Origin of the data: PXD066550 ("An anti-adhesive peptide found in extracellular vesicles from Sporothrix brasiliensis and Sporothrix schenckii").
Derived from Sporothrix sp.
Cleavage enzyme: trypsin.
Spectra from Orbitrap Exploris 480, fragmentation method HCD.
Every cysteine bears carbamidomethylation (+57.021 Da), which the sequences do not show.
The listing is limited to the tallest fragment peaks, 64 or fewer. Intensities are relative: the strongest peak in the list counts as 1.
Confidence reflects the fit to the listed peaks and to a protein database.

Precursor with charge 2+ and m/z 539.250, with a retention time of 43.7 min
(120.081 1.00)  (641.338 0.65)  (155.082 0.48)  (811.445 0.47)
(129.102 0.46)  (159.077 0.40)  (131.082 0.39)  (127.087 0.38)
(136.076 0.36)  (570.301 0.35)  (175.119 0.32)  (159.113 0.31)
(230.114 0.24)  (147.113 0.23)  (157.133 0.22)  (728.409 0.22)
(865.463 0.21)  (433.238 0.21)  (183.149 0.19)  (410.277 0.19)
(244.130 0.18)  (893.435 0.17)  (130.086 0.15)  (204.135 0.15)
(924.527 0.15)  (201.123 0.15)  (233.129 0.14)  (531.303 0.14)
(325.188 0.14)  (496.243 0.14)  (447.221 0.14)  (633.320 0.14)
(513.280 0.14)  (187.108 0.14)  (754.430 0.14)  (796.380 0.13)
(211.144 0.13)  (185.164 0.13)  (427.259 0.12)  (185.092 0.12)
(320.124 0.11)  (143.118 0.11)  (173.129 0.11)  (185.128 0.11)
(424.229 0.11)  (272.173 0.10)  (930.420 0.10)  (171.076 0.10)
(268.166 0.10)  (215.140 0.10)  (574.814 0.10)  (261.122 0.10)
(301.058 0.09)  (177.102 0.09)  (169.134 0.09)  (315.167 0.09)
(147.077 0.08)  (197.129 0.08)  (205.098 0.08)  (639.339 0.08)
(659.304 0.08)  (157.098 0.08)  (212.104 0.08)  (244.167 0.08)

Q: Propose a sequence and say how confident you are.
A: FGDVYYEGK
ID confidence: high
Next best: none in contention

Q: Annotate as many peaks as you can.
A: imm F at 120.081 | y1-H2O at 129.102 | y1-NH3 at 130.086 | imm Y at 136.076 | y1 at 147.113 | a2 at 177.102 | y2-NH3 at 187.108 | y2 at 204.135 | b2 at 205.098 | y3-H2O at 315.167 | b3 at 320.124 | y4 at 496.243 | y5 at 659.304 | y8 at 930.420

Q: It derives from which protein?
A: PSP proline-rich domain-containing protein (SEUCBS140593_003235, A0ABP0BD75, Sporothrix eucalyptigena), residues 282 to 290; it is shared, with other genes numbering 2.

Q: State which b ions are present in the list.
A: b2 and b3.

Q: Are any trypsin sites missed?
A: None were missed.

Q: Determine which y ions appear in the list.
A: y1, y2, y4, y5 and y8.